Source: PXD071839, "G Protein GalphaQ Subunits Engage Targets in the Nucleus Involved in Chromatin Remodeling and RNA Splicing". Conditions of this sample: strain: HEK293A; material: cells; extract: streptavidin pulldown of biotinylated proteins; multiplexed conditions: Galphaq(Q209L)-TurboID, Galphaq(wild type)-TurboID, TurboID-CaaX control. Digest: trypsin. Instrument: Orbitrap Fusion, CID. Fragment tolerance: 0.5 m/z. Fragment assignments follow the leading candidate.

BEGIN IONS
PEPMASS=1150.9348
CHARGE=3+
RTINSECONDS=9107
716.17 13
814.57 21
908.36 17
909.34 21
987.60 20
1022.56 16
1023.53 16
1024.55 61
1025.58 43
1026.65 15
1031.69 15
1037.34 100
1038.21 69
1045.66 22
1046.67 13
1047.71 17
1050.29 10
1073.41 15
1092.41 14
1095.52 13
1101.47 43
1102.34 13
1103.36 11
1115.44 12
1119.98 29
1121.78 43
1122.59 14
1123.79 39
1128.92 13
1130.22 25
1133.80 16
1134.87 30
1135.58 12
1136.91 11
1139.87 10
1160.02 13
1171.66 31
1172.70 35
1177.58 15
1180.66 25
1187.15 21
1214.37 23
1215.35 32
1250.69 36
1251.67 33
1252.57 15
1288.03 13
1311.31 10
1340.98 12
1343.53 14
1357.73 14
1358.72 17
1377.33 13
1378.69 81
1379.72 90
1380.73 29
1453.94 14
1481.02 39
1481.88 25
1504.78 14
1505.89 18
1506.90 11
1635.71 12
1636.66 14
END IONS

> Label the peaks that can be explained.
814.57: y4, 1024.55: y6 +PI, 1171.66: y7 +F, 1357.73: y8 +W, 1504.78: y9 +F, 908.36: y12²⁺ +PDV, 1037.34: y14²⁺ +PC[Carbamidomethyl], 1101.47: y15²⁺ +Q, 1215.35: y17²⁺ +VE, 1022.56: b6, 1121.78: b7 +V, 1250.69: b8 +E, 1378.69: b9 +Q, 1047.71: b15²⁺, 1214.37: b17²⁺ +WF, 1025.58: y6 isotope, 1122.59: b7 isotope, 1251.67: b8 isotope

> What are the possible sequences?
[TMTpro]-IFTENIVEQPC[Carbamidomethyl]PDVFWFPIFSEK[TMTpro] 99%